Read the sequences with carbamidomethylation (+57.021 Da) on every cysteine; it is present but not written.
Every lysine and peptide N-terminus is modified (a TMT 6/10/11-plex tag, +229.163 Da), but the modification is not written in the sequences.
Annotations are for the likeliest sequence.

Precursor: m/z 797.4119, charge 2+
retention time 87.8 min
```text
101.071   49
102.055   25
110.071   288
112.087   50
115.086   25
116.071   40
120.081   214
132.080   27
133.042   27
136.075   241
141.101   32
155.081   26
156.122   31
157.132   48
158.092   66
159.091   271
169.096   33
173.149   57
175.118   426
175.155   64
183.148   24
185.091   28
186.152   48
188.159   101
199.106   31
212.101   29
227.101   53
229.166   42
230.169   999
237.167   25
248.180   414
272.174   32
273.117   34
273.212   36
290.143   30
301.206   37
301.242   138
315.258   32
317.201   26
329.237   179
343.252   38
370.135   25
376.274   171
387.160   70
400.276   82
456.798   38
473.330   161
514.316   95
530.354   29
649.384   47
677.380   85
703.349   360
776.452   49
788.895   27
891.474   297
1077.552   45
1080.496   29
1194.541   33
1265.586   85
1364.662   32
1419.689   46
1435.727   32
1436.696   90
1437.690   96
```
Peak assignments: 175.118 -> y1; 290.143 -> y2; 703.349 -> y5; 1194.541 -> y9; 1265.586 -> y10; 329.237 -> b1; 400.276 -> b2; 514.316 -> b3; 677.380 -> b4; 776.452 -> b5; 891.474 -> b6; 1077.552 -> b7; 158.092 -> y1-NH3; 273.117 -> y2-NH3; 387.160 -> y3-NH3; 301.242 -> a1; 649.384 -> a4; 788.895 -> prec-NH3++; 112.087 -> imm. R-NH3; 136.075 -> imm. Y; 159.091 -> imm. W; 230.169 -> intact tag
Potential peptides:
1. VANYVDWINDR (99%)
Bond coverage: 9 of 10
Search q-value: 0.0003
Protein match: Serine protease HGFAC (HGFAC, E1BCW0)
Location: 713-723
Organism: Bos taurus
Neutral mass: 1592.809 Da

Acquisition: Sample species: Bos taurus. Sample conditions: material: serum. The digesting enzyme was trypsin. The instrument was Q Exactive.